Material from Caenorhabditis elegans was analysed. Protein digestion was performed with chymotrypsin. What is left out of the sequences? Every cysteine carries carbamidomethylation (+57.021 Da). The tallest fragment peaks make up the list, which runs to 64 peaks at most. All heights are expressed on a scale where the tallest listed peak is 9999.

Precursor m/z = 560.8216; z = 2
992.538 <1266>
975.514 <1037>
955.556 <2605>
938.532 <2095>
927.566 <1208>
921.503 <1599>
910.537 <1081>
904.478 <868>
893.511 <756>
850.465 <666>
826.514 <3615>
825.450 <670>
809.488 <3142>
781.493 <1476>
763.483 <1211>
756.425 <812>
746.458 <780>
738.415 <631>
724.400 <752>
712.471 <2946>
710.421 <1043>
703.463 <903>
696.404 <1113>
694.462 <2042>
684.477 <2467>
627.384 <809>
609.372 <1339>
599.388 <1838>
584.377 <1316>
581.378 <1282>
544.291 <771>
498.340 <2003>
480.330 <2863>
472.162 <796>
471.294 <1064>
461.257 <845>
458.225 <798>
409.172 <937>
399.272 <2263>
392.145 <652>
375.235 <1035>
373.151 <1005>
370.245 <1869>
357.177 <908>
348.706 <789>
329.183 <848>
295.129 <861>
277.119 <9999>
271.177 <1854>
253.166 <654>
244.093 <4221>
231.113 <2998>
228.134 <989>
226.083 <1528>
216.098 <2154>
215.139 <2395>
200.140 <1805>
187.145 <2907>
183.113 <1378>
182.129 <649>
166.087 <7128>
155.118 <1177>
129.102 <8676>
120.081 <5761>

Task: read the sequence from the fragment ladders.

The neutral mass of the precursor (m/z 560.8216, 2+) is 1119.629 Da.

The y ions, taken from the C-terminus, build up from water plus a proton (19.018):
y1 166.087: +147.069 = F
y2 295.129: +129.042 = E
y3 409.172: +114.043 = N
y? 850.465: +441.293 = an open gap
y? 921.503: +71.038 = A
y? 992.538: +71.035 = A
Interval from the last y ion to the full peptide (MH+): 128.10 = K

b ions in order from the N-terminus, measured from a proton (1.007):
b2 200.140: +199.133 = a gap, perhaps A + K
b3 271.177: +71.037 = A
b4 399.272: +128.095 = K
b5 498.340: +99.068 = V
b6 599.388: +101.048 = T
b7 712.471: +113.083 = L/I
b8 826.514: +114.043 = N
b9 955.556: +129.042 = E
Remaining mass between the last b ion and MH+ - H2O: 147.07 = F

matched_peptide = KAAKVTLNEF; calculated_mass = 1119.629 Da. The steps do not tell L from I, so the letters chosen there are not shown by the ladders.

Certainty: confident
Labelled peaks:
ion	m/z
y_1	166.087
y_2	295.129
y_3	409.172
y_7	850.465
y_8	921.503
y_8^2	461.257
y_9	992.538
b_2	200.140
b_3	271.177
b_4	399.272
b_5	498.340
b_6	599.388
b_7	712.471
b_8	826.514
b_9	955.556
y_2-18	277.119
y_3-17	392.145
y_8-17	904.478
y_9-17	975.514
b_2-18	182.129
b_2-17	183.113
b_3-18	253.166
b_5-18	480.330
b_6-18	581.378
b_7-18	694.462
b_8-17	809.488
b_9-17	938.532
a_7	684.477
a_9	927.566
internal-TL-28	187.145
internal-TL	215.139
internal-NE-28	216.098
internal-NE-18	226.083
internal-LN	228.134
internal-NE	244.093
internal-TLN	329.183
internal-LNE	357.177
internal-AAKV	370.245
internal-TLNE	458.225
F immonium	120.081